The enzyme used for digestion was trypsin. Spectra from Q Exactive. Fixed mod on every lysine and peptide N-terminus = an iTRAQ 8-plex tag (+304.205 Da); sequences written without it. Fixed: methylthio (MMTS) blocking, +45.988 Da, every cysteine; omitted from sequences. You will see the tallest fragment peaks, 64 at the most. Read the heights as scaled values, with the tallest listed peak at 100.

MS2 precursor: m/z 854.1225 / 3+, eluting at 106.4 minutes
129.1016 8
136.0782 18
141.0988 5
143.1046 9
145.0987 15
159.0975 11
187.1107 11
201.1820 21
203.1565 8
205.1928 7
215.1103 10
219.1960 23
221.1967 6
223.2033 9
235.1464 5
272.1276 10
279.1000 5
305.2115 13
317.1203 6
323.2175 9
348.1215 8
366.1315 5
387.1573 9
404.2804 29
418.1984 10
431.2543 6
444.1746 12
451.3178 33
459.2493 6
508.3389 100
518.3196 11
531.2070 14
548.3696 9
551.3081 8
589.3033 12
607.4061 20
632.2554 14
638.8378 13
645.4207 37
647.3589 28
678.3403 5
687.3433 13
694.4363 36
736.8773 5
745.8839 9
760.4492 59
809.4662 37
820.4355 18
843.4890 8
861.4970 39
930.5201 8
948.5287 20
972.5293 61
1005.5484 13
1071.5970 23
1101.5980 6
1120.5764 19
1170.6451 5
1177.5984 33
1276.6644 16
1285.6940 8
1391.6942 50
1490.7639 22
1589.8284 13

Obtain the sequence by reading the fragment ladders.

The precursor m/z of 854.1225 at charge 3+ translates to a neutral mass of 2559.346 Da.

Reading the y ions from the C-terminus, with water plus a proton (19.018) as the start:
y1 451.3178: +432.3000 = K(+304.21)
y2 508.3389: +57.0211 = G
y3 607.4061: +99.0672 = V
y4 694.4363: +87.0302 = S
y5 809.4662: +115.0299 = D
y6 972.5293: +163.0631 = Y
y7 1071.5970: +99.0677 = V
y9 1285.6940: +214.0970 = tentatively D + V, order unknown
From the final y ion to the whole peptide (MH+): 1274.66 = residues left unassigned

Reading from the N-terminal end, the b series starts at a proton (1.007):
b1 404.2804: +403.2731 = V with the terminal +304.21
b2 518.3196: +114.0392 = N
b3 647.3589: +129.0393 = E
b4 760.4492: +113.0903 = L/I
b5 861.4970: +101.0478 = T
b6 948.5287: +87.0317 = S
b7 1005.5484: +57.0197 = G

Joining the ladders at b 1005.5484 and y 1285.6940: 270.12 = residues left unassigned

Putting the steps together: VNELTSG{270.12}{214.0970}VYDSVGK. This is not a full sequence. L stands for leucine or isoleucine, which have the same mass.

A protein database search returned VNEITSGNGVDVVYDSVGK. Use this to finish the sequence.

The gap of 270.12 is NGV, calculated 270.133.
The gap of 214.0970 is DV, calculated 214.095.
Peptide mass: 2559.364 Da (calculated).

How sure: 90%
Peak annotations: 451.3178 = y_1, 508.3389 = y_2, 607.4061 = y_3, 694.4363 = y_4, 809.4662 = y_5, 972.5293 = y_6, 1071.5970 = y_7, 1285.6940 = y_9, 404.2804 = b_1, 518.3196 = b_2, 647.3589 = b_3, 760.4492 = b_4, 861.4970 = b_5, 948.5287 = b_6, 1005.5484 = b_7, 843.4890 = b_5-H2O, 930.5201 = b_6-H2O, 348.1215 = internal YDS-H2O, 366.1315 = internal YDS, 305.2115 = tag ion